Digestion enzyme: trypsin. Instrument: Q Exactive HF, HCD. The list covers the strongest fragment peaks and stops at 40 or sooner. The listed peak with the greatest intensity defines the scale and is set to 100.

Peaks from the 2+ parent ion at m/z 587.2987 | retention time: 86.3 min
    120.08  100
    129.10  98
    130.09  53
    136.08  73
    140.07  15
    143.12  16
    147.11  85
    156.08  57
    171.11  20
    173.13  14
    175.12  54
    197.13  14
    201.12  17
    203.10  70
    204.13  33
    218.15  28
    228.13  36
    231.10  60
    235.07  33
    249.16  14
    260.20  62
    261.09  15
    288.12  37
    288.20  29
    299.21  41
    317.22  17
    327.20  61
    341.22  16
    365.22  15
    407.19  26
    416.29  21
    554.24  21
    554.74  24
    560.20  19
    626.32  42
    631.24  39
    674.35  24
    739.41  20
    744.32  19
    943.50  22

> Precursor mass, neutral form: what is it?
With 1.00728 as the proton mass, (m/z − 1.00728) × 2 = 1172.583 Da.

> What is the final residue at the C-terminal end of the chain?
H (histidine).

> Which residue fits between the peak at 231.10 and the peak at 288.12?
A residue mass of 57.02, that of glycine (G), matches the observed gap of 57.02.

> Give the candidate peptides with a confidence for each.
TEGFIGLNSVH (confidence 99%)

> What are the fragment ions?
120.08 F immonium; 203.10 a2; 231.10 b2; 156.08 y1; 626.32 y6; 288.12 b3; 943.50 y9; 739.41 y7

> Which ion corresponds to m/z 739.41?
The identity of the m/z 739.41 peak is y7: the last 7 residues (IGLNSVH), charge 1+.

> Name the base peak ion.
Ion F immonium is the peak at m/z 120.08: the immonium ion of phenylalanine.

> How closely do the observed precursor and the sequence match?
The error is +0.2 ppm, given a calculated m/z of 587.2986.

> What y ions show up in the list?
y1, y6, y7 and y9.